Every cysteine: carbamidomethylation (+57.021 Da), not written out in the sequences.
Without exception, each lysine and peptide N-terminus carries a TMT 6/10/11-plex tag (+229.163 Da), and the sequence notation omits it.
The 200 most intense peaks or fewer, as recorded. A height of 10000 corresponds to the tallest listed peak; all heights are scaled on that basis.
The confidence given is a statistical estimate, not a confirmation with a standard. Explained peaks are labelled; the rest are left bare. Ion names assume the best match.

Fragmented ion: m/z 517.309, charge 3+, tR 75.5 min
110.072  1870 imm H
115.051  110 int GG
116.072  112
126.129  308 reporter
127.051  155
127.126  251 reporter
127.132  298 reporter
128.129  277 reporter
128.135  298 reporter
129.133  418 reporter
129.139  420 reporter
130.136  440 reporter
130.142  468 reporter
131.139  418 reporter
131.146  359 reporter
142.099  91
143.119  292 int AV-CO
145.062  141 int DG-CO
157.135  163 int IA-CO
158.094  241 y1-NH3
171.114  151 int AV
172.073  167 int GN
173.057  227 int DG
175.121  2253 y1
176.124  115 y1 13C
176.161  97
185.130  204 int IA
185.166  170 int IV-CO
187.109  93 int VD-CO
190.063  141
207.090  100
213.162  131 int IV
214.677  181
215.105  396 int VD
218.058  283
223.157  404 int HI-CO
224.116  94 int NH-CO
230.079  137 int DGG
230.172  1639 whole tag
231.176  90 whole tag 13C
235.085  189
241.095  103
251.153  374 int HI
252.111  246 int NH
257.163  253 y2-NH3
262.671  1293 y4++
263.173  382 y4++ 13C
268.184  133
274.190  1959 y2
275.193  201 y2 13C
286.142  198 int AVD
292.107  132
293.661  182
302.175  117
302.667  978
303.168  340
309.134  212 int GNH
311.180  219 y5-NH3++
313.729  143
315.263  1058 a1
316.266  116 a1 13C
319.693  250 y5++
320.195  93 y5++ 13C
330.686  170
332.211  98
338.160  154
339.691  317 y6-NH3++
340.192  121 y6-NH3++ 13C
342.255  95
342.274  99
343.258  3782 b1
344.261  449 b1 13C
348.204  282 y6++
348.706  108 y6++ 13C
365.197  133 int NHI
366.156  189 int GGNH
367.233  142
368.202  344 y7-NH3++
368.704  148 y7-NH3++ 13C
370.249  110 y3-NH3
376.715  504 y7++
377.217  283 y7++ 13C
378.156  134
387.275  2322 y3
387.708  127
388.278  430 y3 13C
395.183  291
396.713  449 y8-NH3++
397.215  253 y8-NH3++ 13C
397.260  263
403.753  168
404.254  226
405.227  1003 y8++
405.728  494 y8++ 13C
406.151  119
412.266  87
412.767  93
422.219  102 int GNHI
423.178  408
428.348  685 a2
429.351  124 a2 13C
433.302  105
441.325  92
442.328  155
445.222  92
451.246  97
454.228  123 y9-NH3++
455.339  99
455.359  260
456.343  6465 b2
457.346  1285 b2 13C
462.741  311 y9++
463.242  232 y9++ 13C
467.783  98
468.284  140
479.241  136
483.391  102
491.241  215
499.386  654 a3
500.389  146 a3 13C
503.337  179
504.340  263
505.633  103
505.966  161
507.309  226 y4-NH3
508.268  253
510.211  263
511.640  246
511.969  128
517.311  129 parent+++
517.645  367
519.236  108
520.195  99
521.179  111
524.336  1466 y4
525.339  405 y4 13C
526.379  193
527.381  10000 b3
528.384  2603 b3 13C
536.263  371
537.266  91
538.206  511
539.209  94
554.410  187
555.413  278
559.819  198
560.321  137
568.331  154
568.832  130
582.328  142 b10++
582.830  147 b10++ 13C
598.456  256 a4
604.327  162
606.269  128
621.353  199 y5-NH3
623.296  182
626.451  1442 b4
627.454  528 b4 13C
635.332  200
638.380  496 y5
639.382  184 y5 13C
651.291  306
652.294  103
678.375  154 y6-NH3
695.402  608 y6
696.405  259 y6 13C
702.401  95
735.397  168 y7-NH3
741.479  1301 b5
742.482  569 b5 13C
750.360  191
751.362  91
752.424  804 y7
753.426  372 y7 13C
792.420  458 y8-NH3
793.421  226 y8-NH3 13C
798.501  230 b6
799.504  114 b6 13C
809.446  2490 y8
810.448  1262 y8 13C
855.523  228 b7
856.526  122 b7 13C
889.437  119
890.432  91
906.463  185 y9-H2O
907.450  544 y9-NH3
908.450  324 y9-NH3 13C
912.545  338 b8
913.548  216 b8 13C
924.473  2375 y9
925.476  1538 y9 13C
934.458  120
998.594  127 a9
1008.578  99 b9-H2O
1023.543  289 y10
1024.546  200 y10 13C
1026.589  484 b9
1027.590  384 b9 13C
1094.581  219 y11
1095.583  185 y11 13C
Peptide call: LIAVDGGGNHIVR
How sure: near certain
Calculated monoisotopic mass: 1548.8939 Da
Backbone bonds with an ion: 12 of 12
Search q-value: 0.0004
Precursor neutral mass: 1548.905 Da

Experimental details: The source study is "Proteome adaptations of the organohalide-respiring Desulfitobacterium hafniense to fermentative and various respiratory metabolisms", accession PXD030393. Organism: Desulfitobacterium hafniense DCB-2. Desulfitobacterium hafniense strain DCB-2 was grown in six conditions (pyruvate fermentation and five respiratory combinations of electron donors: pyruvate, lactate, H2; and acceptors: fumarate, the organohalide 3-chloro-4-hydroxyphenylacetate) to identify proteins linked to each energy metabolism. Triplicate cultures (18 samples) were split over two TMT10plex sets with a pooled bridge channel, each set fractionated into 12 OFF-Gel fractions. The sample: strain: DCB-2; material: cells; extract: OFF-Gel peptide fraction; fraction: 09. Digestion protease: trypsin. For these measurements the instrument was Orbitrap Fusion Lumos and fragmentation was done by HCD.